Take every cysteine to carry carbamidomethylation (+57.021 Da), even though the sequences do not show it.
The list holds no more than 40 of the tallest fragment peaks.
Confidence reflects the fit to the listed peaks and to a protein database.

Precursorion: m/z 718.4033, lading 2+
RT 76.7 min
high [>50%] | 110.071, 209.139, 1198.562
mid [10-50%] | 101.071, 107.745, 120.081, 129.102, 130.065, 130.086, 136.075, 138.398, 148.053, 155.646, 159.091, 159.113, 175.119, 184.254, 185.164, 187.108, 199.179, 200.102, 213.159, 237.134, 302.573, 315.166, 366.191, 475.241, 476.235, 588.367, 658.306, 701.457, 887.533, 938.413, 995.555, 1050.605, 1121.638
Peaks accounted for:
m/z 588.367: y6
m/z 701.457: y7 +L
m/z 887.533: y8 +W
m/z 1050.605: y9 +Y
m/z 1121.638: y10 +A
m/z 187.108: b2 +SV
m/z 315.166: b3 +Q
m/z 129.102: y1-18
m/z 130.086: y1-17
m/z 159.113: a2
m/z 101.071: immonium Q
m/z 136.075: immonium Y
m/z 159.091: immonium W
ID: SVQAYWLASAVLK (99%)
Molecular formula: C68H106N16O18; Calculated monoisotopic mass: 1434.7871 Da; Error: +3.4 ppm; Share of listed intensity explained: 33%; Backbone bonds with an ion: 6 of 12; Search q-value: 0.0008; Source protein: NAD(P)-binding domain-containing protein (ASPBRDRAFT_46826, A0A1L9UAC9); Organism: Aspergillus brasiliensis; Measured neutral mass: 1434.792 Da

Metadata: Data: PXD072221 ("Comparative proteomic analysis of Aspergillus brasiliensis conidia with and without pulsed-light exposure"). Sample from Aspergillus brasiliensis CBS 101740. Experimental condition: strain: CBS 101740; material: conidia; treatment: untreated control; dose: 0 J/cm2. Digested with trypsin. Tandem mass spectra were obtained on Q Exactive HF.